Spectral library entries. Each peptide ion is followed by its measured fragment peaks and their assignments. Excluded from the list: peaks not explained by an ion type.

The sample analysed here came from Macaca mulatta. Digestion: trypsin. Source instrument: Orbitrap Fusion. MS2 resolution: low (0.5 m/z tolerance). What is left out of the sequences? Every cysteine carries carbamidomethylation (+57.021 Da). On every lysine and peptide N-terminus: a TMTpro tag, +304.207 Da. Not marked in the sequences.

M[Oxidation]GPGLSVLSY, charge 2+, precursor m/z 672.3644
269.1 18 y2
382.2 24 y3
452.3 20 b1
568.3 29 y5
776.5 50 b5
777.5 7 b5 M+1
863.5 22 b6
892.5 18 y9
962.6 100 b7
963.6 20 b7 M+1
1075.7 80 b8
1076.7 24 b8 M+1
Confidence: very high, 99%

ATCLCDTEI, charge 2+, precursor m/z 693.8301
619.3 100 b3-18
637.3 6 y5
684.9 16 precursor-18^2
750.4 9 y6 or b4
1025.6 7 b6
1026.5 1 b6 M+1
1126.6 10 b7
1127.6 2 b7 M+1
Confidence: very high, 99%

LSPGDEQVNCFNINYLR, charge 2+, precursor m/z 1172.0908
418.3 40 b1
505.3 41 b2
506.4 11 b2 M+1
565.3 11 y4
678.4 11 y5
774.5 76 b5
792.4 11 y6
903.6 19 b6
939.5 14 y7
1031.6 16 b7
1099.5 19 y8
1130.7 27 b8
1213.6 36 y9
1214.7 19 y9 M+1
1244.7 12 b9
1312.7 15 y10
1313.7 13 y10 M+1
1440.7 22 y11
1441.8 16 y11 M+1
1551.8 17 b11
1552.9 19 y12-17
1553.8 15 y12-17 M+1
1569.8 87 y12
1570.8 95 y12 M+1
1665.8 10 b12
1741.9 11 y14
1742.9 10 y14 M+1
1779.0 12 b13
1780.0 12 b13 M+1
1839.0 92 y15
1840.0 100 y15 M+1
1926.0 70 y16
1927.0 77 y16 M+1
Confidence: very high, 99%

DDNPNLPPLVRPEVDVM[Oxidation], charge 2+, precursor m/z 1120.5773
535.2 57 b2
649.3 28 b3
860.5 16 b5
861.5 14 y7
973.6 100 b6
974.6 39 b6 M+1
988.6 94 b15^2
1038.2 26 b16^2
1267.7 66 y11
1536.0 13 b11
1706.0 34 y15
Confidence: very high, 99%